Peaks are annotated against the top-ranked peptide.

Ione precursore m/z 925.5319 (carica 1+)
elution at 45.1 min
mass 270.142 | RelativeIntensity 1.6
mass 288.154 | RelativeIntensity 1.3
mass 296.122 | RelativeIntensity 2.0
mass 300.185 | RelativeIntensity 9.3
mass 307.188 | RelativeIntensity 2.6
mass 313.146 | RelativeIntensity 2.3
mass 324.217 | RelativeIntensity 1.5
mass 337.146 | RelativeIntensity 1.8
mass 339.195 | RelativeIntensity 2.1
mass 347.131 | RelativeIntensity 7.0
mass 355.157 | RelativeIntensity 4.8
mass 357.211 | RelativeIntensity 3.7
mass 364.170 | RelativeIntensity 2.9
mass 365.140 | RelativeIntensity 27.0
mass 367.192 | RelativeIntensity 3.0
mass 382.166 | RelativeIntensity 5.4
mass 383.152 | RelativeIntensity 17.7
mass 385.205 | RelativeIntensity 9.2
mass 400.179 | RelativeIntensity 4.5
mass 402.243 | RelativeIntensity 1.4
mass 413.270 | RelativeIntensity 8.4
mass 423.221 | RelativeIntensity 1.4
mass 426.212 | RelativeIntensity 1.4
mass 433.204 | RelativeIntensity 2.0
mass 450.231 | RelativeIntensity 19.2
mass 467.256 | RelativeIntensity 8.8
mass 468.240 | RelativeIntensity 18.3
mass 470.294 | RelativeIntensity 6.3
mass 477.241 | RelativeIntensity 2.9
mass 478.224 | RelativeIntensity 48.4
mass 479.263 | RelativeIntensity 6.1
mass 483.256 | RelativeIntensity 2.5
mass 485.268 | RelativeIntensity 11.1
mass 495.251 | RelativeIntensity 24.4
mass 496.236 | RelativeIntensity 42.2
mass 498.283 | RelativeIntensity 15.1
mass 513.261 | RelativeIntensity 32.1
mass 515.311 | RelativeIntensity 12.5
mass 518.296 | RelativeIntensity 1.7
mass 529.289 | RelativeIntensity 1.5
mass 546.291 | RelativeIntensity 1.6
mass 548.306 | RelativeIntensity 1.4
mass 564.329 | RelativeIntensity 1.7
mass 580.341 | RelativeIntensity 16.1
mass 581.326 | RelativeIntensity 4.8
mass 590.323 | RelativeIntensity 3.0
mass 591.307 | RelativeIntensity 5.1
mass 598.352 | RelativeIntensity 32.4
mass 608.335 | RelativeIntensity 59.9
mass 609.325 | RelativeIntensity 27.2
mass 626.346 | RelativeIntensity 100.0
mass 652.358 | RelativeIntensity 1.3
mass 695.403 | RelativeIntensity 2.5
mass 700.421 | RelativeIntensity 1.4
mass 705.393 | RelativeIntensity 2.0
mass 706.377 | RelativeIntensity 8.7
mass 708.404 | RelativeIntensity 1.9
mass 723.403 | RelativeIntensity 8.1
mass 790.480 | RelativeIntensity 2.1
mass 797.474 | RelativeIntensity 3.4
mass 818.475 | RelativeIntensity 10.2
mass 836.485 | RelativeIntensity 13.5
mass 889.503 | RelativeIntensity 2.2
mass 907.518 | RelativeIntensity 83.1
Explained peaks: SSL-H2O internal (270.14), SSL internal (288.15), y3 (300.19), b3 (313.15), b4-H2O (382.17), b4-NH3 (383.15), PSSL internal (385.21), b4 (400.18), y4 (413.27), a5 (485.27), b5-H2O (495.25), b5-NH3 (496.24), PSSLL internal (498.28), b5 (513.26), a6 (598.35), b6-H2O (608.34), b6-NH3 (609.33), b6 (626.35), a7 (695.40), y7 (700.42), b7-H2O (705.39), b7-NH3 (706.38), b7 (723.40), y8 (797.47), b8-H2O (818.48), b8 (836.49), precursor-H2O (907.52)
Peptide candidates:
1) QPSSLLPLA [0.99]
Modified residues: none | Molecular formula: C42H72N10O13 | Monoisotopic mass: 924.5280 Da | Mass error: -3.7 ppm | Matched intensity: 70% | Backbone bonds with an ion: 8 of 8 | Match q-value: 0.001 | Protein match: Cathepsin D (CTSD, P07339) | Location: 2-10 | Organism: Homo sapiens | Precursor neutral mass: 924.525 Da

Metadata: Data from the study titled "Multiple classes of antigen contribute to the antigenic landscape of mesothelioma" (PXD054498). Species of origin: Homo sapiens. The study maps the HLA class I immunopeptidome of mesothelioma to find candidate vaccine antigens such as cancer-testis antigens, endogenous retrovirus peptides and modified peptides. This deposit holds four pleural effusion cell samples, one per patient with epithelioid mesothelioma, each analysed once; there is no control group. Sample conditions: material: pleural effusion cells; clinical group: epithelioid malignant pleural mesothelioma; extract: HLA class I peptides (W6/32 immunoprecipitation). No enzymatic digestion preceded the measurement of these peptides. Measurements were performed with Bruker Daltonics timsTOF series as the instrument.